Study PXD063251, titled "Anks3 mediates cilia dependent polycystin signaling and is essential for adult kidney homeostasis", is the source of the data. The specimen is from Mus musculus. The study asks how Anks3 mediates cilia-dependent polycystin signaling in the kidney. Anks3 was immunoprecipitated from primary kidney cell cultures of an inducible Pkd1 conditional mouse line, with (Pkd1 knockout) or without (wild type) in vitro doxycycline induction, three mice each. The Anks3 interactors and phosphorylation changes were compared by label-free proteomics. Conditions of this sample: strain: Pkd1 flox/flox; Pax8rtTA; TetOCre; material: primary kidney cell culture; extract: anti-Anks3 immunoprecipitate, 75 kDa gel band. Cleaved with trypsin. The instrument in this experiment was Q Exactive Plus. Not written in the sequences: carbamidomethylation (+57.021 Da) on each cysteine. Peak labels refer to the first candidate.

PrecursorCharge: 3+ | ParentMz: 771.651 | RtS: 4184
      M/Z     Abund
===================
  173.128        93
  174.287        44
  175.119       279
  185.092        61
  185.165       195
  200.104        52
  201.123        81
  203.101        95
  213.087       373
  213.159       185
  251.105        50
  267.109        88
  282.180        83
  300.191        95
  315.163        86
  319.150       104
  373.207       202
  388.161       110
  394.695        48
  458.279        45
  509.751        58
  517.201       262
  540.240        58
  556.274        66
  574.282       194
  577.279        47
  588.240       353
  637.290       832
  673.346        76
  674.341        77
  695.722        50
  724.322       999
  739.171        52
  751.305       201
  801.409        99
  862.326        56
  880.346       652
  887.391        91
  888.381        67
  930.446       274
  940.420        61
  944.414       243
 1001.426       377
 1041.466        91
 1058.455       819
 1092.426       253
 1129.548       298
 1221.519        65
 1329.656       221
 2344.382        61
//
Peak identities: y6 724.322 | y5 637.290 | y10 1058.455 | b7 880.346 | y9 1001.426 | internal PD 213.087 | b5 588.240 | y1 175.119 | b4 517.201 | b9 1092.426 | y8 944.414 | b6 751.305 | b3 388.161 | y5 2+ 319.150 | y7 887.391 | internal HE 267.109 | y11 1221.519 | internal SP 185.092 | y4 540.240 | b7-H2O 862.326 | b2 251.105
Candidate: SYHEAYEPDYGGGYSPSYDR
Est. probability: 99%
PTMs: none | Intensity explained: 67% | Bond coverage: 15 of 19 | Neutral mass: 2311.931 Da | Order not shown by the fragments: S1-Y2, P8-D9, S17-D19